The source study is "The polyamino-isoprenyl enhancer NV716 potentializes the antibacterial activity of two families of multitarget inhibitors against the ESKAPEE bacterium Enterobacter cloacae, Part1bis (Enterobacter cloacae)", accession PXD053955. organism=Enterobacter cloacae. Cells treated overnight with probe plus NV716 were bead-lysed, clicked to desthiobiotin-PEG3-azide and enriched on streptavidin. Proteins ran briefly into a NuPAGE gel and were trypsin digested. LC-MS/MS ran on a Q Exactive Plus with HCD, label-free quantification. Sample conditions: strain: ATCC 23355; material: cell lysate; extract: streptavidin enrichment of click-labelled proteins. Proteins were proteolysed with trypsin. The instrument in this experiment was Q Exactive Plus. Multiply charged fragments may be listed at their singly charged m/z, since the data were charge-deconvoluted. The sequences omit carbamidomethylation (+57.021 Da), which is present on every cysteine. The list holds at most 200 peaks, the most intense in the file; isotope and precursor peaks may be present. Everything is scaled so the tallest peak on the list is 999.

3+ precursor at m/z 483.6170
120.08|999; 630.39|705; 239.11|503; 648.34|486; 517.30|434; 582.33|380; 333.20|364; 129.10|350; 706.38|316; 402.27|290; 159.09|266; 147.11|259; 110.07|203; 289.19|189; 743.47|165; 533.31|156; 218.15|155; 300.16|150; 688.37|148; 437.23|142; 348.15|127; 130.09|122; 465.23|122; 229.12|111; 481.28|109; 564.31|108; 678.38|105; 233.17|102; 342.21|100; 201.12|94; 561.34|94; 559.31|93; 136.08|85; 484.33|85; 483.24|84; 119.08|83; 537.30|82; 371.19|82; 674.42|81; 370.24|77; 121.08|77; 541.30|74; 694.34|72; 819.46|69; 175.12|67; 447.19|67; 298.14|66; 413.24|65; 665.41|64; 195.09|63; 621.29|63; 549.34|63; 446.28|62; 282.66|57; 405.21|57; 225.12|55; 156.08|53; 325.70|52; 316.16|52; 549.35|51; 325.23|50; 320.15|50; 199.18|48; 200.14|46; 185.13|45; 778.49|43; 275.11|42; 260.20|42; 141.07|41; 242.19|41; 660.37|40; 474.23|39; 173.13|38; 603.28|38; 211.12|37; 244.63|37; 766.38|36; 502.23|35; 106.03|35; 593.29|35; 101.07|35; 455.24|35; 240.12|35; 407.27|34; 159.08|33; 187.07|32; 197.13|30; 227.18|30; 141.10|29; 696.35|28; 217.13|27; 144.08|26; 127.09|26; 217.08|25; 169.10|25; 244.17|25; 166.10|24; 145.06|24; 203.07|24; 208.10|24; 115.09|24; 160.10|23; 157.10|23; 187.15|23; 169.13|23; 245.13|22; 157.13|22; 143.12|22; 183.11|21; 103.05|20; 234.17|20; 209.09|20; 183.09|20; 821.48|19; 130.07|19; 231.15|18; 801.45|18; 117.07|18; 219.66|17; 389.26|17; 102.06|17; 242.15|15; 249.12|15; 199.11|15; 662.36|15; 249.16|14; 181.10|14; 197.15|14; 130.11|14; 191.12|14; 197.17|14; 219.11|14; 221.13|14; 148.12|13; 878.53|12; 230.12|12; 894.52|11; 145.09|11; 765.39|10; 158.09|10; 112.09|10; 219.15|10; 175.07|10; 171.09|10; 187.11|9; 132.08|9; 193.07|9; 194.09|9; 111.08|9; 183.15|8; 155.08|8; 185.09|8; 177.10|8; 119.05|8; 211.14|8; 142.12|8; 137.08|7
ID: LKSETFILDLAAK
Chance of being right: 0.99
Next best: none close
Modifications: none | Formula: C67H113N15O20 | Calculated mass: 1447.8286 Da | Precursor mass error: +0.4 ppm | Share of listed intensity explained: 43% | Bonds covered: 9 of 12 | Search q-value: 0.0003 | Stretches of unproven order: L1-K2, S3-T5
Matched peaks:
- immonium E, 102.06
- immonium F, 120.08
- immonium F M+1, 121.08
- y1-H2O, 129.10
- y1-NH3, 130.09
- y1-H2O M+1, 130.11
- y1, 147.11
- y1 M+1, 148.12
- y2-H2O, 200.14
- y2-NH3, 201.12
- y2, 218.15
- y2 M+1, 219.15
- b2, 242.19
- y3, 289.19
- internal DLA, 300.16
- internal ILD, 342.21
- internal DLAA, 371.19
- y4, 402.27
- internal LDLA, 413.24
- y5, 517.30
- b5-H2O, 541.30
- b5, 559.31
- y6, 630.39
- a6, 678.38
- b6-H2O, 688.37
- b6, 706.38
- y7, 743.47
- b7-H2O, 801.45
- b7, 819.46